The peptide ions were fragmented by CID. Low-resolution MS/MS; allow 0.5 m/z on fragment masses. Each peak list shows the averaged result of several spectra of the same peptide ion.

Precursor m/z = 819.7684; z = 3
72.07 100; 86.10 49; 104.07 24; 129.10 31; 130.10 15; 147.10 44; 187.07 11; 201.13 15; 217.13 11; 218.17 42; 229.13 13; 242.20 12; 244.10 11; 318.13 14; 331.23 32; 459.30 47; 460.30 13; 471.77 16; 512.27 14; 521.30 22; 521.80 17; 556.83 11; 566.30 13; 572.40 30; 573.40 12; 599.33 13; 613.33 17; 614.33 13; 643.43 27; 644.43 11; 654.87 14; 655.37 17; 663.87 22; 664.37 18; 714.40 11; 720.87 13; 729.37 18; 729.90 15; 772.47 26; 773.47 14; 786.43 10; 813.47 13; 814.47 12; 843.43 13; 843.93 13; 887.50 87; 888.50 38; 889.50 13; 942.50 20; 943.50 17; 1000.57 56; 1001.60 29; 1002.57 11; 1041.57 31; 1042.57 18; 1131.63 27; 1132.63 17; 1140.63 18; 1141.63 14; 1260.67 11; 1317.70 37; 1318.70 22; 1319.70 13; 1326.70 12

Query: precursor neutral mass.
Neutral mass: 2456.283 Da; formula: (m/z − 1.00728) × 3.

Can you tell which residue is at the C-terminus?
That is lysine (K).

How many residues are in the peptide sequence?
23 amino acid residues.

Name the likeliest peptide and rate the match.
1) LKNEGATVEVVGEMLDEAIQLAK (prob. 99%)

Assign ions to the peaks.
Imm-V = 72.07, y8 = 887.50, y9 = 1000.57, Imm-L/I = 86.10, y4 = 459.30, y1 = 147.10, y2 = 218.17, y8 M+1 = 888.50, y12 = 1317.70, y3 = 331.23, b10 = 1041.57, y1-H2O = 129.10, y5 = 572.40, y9 M+1 = 1001.60, y6 = 643.43, y10 = 1131.63, y7 = 772.47, Imm-M = 104.07, y12 M+1 = 1318.70, b13++ = 663.87, b10++ = 521.30, b9 = 942.50, b11 = 1140.63, b14++ = 729.37, b10 M+1 = 1042.57, b6 = 613.33, y10 M+1 = 1132.63, b9++ = 471.77, y2-NH3 = 201.13, b11 M+1 = 1141.63, b13-H2O++ = 654.87, y7 M+1 = 773.47, b12++ = 599.33, y4 M+1 = 460.30, b16++ = 843.43, b8 = 813.47, y10++ = 566.30, b13 = 1326.70, y5 M+1 = 573.40, b2 = 242.20, y11 = 1260.67, b7 = 714.40, y6 M+1 = 644.43